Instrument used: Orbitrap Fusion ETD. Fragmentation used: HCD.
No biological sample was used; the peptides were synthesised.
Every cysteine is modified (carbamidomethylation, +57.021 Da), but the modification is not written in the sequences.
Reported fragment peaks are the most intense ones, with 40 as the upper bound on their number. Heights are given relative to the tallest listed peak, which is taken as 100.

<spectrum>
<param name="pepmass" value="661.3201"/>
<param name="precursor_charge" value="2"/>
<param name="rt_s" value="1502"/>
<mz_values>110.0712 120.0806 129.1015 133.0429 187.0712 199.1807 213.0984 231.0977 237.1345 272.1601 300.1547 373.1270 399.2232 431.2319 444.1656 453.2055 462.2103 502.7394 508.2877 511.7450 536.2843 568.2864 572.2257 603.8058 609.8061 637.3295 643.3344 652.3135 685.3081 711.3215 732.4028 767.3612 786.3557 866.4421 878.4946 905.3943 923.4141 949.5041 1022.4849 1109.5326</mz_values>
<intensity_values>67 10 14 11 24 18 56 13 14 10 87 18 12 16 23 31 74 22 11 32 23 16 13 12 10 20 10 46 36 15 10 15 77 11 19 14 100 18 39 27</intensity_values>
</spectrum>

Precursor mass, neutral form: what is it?
Multiplying (m/z − 1.00728) by 2 gives a neutral mass of 1320.626 Da.

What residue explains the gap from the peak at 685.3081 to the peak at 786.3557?
The match is threonine (T): gap 101.0476, residue mass 101.0477.

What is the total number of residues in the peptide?
Residues: 12.

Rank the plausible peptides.
* DAIVHTLQACHG (confident, 99%)

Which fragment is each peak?
m/z 110.0712: imm H
m/z 133.0429: imm C(cam)
m/z 187.0712: b2
m/z 213.0984: y2
m/z 237.1345: int. VH
m/z 272.1601: a3
m/z 300.1547: b3
m/z 373.1270: y3
m/z 399.2232: b4
m/z 444.1656: y4
m/z 453.2055: y8-18^2+
m/z 462.2103: y8^2+
m/z 502.7394: y9-18^2+
m/z 508.2877: a5
m/z 511.7450: y9^2+
m/z 536.2843: b5
m/z 568.2864: y10^2+
m/z 572.2257: y5
m/z 603.8058: y11^2+
m/z 637.3295: b6
m/z 652.3135: prec-18^2+
m/z 685.3081: y6
m/z 732.4028: b7-18
m/z 786.3557: y7
m/z 923.4141: y8
m/z 949.5041: b9
m/z 1022.4849: y9
m/z 1109.5326: b10

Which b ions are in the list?
b2, b3, b4, b5, b6, b9 and b10.

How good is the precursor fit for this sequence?
m/z calculated: 661.3195. Resulting error: +0.9 ppm.